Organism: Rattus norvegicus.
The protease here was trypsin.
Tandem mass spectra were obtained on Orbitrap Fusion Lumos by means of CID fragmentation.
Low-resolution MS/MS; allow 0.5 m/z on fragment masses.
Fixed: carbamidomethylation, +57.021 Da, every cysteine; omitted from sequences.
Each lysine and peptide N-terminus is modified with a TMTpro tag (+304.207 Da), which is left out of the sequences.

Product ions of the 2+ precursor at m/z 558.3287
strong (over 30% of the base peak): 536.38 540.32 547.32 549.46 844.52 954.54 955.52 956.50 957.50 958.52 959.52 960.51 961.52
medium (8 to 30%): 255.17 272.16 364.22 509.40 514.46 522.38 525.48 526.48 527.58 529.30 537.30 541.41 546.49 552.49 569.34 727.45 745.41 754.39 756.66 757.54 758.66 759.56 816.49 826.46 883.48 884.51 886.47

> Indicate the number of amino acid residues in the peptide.
8 residues in total.

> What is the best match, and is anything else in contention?
* GGQPTVPR | 98%

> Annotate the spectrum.
y2-NH3 = 255.17, y2 = 272.16, b3-H2O = 529.30, b3 = 547.32, p-H2O^2+ = 549.46, y5 = 569.34, b5-H2O = 727.45, b5 = 745.41, y7 = 754.39, a6 = 816.49, b6-H2O = 826.46, b6 = 844.52